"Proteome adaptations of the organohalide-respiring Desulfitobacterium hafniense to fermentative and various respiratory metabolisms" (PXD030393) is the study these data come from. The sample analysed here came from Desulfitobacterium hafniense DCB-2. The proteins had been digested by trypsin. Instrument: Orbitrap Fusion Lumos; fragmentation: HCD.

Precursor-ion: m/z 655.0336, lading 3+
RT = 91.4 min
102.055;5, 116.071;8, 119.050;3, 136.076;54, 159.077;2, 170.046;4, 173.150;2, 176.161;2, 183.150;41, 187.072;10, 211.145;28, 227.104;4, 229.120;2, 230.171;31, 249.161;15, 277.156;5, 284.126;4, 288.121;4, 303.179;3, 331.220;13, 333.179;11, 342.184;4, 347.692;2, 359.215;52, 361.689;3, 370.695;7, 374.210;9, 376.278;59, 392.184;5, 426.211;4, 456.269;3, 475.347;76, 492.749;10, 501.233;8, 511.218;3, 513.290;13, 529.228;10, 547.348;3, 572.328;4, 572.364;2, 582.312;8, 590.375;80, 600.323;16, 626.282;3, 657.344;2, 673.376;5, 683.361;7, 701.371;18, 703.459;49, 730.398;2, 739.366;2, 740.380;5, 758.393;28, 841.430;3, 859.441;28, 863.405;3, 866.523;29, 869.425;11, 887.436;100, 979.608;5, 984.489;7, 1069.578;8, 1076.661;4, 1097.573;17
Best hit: (+229.16)-EPGSTGEPLYLDVK(+229.16)
Assignment confidence: 99%
Not ruled out: none found
Modifications: a TMT 6/10/11-plex tag on the N-terminus and a TMT 6/10/11-plex tag on K14
Molecular formula: C83[13C]8H145N17[15N]2O28
Calculated monoisotopic mass: 1962.0716 Da
Error: +3.8 ppm
Backbone bonds with an ion: 13 of 13
Taxon: Desulfitobacterium hafniense
Precursor neutral mass: 1962.079 Da
Peak assignments: 887.436 -> b7+, 590.375 -> y3+, 475.347 -> y2+, 376.278 -> y1+, 136.076 -> imm(Y), 359.215 -> b1+, 703.459 -> y4+, 183.150 -> int PL-CO, 230.171 -> intact tag, 866.523 -> y5+, 859.441 -> a7+, 211.145 -> int PL, 758.393 -> b6+, 701.371 -> b5+, 1097.573 -> b9+, 600.323 -> b4+, 249.161 -> int LY-CO, 513.290 -> b3+, 331.220 -> a1+, 869.425 -> b7-H2O+, 529.228 -> int PGSTGE, 187.072 -> int GE, 374.210 -> int PLY, 582.312 -> b4-H2O+, 1069.578 -> a9+, 984.489 -> b8+, 683.361 -> b5-H2O+, 102.055 -> imm(E), 740.380 -> b6-H2O+, 277.156 -> int LY, 392.184 -> int YLD, 979.608 -> y6+, 673.376 -> a5+, 227.104 -> int EP, 1076.661 -> y7+, 572.328 -> a4+, 288.121 -> int TGE, 284.126 -> int GEP, 456.269 -> b2+, 572.364 -> y3-H2O+, 229.120 -> int LD, 730.398 -> a6+, 159.077 -> int TG